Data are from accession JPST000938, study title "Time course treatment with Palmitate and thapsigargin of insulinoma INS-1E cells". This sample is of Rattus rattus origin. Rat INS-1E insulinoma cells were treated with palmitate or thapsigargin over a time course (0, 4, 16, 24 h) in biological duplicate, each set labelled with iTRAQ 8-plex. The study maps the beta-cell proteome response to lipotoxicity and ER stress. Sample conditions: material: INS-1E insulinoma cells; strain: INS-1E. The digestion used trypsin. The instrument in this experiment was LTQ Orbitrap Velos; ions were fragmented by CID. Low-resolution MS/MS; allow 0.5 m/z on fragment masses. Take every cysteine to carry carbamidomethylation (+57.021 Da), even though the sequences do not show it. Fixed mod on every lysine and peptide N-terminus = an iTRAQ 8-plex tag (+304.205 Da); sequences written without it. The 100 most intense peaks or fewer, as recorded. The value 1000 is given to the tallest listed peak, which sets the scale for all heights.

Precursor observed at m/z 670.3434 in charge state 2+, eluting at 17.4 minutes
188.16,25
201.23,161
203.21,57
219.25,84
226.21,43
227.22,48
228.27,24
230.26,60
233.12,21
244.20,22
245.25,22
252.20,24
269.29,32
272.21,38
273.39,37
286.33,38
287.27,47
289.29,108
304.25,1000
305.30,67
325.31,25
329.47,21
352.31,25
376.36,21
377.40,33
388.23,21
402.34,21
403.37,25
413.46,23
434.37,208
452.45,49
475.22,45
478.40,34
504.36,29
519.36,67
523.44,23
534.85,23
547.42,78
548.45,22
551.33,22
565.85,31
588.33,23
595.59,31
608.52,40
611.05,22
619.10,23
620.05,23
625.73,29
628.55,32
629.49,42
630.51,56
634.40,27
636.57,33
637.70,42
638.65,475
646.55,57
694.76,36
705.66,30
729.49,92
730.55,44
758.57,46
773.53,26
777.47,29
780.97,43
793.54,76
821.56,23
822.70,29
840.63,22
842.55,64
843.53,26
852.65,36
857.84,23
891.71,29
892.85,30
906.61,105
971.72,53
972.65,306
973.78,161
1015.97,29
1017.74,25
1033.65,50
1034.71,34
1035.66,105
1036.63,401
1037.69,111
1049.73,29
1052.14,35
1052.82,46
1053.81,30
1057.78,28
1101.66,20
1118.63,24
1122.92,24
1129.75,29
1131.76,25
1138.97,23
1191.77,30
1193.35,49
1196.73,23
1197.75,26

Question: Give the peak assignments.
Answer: 304.25 y2; 793.54 y6; 906.61 y7; 434.37 b1; 547.42 b2; 1036.63 b6; 287.27 y2-NH3; 519.36 a2; 548.45 b2 13C; 1037.69 b6 13C

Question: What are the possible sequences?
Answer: EIM(+15.99)QVDER - 95%